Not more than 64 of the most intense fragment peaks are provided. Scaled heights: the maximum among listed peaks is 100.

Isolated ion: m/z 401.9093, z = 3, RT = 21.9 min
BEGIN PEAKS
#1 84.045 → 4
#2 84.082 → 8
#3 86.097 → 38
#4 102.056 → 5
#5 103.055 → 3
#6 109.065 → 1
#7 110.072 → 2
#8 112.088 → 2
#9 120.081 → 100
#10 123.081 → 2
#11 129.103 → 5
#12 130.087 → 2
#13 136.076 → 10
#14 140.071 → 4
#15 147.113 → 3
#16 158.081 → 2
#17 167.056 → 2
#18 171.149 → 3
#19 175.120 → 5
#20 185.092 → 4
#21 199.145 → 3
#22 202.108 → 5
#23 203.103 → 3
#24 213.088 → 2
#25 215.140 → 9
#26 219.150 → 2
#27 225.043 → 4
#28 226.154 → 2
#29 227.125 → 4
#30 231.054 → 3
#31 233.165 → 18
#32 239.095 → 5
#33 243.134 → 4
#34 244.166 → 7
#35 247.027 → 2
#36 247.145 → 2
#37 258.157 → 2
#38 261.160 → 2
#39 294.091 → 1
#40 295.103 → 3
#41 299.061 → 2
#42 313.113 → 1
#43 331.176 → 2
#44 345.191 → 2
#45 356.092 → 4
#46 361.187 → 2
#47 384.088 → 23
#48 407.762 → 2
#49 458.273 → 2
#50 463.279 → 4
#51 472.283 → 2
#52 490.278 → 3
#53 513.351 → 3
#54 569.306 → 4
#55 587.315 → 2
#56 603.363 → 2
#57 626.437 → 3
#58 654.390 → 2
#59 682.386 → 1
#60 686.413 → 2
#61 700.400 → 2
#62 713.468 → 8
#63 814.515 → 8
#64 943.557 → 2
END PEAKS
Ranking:
- FLETSIRLPK | secure
Modified residues: none; Share of listed intensity explained: 65%; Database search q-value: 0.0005; Source protein: Stress-induced protein (NITMOv2_2080, A0A0K2GD28); Taxon: Nitrospira moscoviensis
Identified fragments: 84.045 -> imm(E-H2O) | 84.082 -> imm(K-NH3) | 86.097 -> imm(L/I) | 102.056 -> imm(E) | 112.088 -> imm(R-NH3) | 120.081 -> imm(F) | 129.103 -> y1-H2O | 130.087 -> y1-NH3 | 147.113 -> y1 | 215.140 -> internal LE-CO | 226.154 -> y2-H2O | 233.165 -> a2 | 243.134 -> internal LE | 244.166 -> y2 | 261.160 -> b2 | 407.762 -> y7^2 | 458.273 -> internal TSIR | 463.279 -> y8-H2O^2 | 472.283 -> y8^2 | 513.351 -> y4 | 626.437 -> y5 | 713.468 -> y6 | 814.515 -> y7 | 943.557 -> y8

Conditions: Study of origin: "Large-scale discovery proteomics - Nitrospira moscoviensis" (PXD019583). Taxonomy: Nitrospira moscoviensis. Sample conditions: strain: M-1; genome: NZ_CP011801.1; material: cells; medium: NOB mineral salts medium with nitrite; setting: membrane bioreactor, steady state; extract: membrane protein fraction (DDM solubilised). The digesting enzyme was trypsin. Data were collected on Q Exactive.